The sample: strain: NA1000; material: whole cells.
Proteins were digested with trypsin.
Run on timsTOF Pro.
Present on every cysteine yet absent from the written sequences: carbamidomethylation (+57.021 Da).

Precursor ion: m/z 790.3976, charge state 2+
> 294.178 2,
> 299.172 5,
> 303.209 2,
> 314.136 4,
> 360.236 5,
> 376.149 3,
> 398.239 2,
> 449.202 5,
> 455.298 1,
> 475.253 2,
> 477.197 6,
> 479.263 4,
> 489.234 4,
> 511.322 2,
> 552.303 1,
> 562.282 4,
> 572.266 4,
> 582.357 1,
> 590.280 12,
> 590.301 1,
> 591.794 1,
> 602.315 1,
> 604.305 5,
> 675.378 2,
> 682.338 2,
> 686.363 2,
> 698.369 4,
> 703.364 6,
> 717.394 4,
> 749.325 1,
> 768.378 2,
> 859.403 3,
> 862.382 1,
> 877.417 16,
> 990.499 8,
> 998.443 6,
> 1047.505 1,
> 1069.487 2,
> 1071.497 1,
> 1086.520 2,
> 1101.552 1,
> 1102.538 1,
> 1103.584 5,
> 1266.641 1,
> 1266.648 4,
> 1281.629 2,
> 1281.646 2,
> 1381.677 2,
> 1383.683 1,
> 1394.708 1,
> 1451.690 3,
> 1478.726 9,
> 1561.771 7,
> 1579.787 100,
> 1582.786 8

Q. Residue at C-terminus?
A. The residue is lysine (K).

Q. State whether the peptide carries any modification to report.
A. Negative.

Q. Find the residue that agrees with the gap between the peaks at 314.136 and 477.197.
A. Between the peaks lies a gap of 163.061, matching tyrosine (Y), for which the residue mass is 163.063.

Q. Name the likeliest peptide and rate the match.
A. TPDYLICLEDGRK
Confidence in the match: 99%

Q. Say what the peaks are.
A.
- y7, 877.42
- b5, 590.28
- y12, 1478.73
- y8, 990.50
- b6, 703.36
- b4, 477.20
- y5, 604.31
- a4, 449.20
- y3, 360.24
- y9, 1103.58
- int(PDYL), 489.23
- y10, 1266.65
- a5, 562.28
- b3, 314.14
- y6, 717.39
- b5-H2O, 572.27
- int(PDY), 376.15
- y7-H2O, 859.40
- y11, 1381.68
- y4, 475.25
- y11-H2O 2+, 682.34
- y2, 303.21
- int(PDYLI), 602.32
- y9 2+, 552.30

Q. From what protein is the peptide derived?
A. ROS/MUCR transcriptional regulator MucR2 (mucR2, A0A0H3C684), residues 66 to 78.

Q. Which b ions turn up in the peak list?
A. b3, b4, b5 and b6.

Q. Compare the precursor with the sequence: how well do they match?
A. Using the theoretical m/z of 790.3929, one obtains an error of +6.0 ppm.

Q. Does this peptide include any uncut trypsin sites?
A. 1: after R12.